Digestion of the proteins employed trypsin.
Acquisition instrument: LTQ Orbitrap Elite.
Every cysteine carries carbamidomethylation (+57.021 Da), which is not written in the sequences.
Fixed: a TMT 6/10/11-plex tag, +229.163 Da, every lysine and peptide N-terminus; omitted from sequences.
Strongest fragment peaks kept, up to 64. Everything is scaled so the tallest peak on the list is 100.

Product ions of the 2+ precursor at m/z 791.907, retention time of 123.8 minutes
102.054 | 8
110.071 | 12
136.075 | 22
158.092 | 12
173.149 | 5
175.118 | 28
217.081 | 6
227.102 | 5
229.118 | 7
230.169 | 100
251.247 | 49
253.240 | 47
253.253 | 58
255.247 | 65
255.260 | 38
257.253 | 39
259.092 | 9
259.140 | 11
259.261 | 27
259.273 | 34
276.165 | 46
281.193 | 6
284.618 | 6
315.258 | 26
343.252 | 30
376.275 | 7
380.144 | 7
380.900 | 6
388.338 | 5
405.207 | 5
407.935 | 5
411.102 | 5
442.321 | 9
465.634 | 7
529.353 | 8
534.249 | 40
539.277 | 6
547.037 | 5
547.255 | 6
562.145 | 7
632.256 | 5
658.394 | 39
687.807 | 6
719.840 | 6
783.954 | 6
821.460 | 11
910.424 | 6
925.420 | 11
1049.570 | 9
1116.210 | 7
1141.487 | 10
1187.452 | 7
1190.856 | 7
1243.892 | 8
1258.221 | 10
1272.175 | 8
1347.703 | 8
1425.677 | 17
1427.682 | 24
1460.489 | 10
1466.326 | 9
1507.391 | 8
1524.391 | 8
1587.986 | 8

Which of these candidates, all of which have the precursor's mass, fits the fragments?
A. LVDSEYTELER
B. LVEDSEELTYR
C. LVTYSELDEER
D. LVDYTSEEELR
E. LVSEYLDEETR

Option E.

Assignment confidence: confident
Labelled peaks:
m/z 102.054: Imm-E
m/z 136.075: Imm-Y
m/z 158.092: y(1)-NH3
m/z 175.118: y(1)
m/z 230.169: whole tag
m/z 259.140: y(2)-NH3
m/z 276.165: y(2)
m/z 315.258: a(1)
m/z 343.252: b(1)
m/z 380.144: int SEY
m/z 405.207: y(3)
m/z 442.321: b(2)
m/z 529.353: b(3)
m/z 534.249: y(4)
m/z 632.256: y(5)-NH3
m/z 658.394: b(4)
m/z 821.460: b(5)
m/z 925.420: y(7)
m/z 1049.570: b(7)
m/z 1141.487: y(9)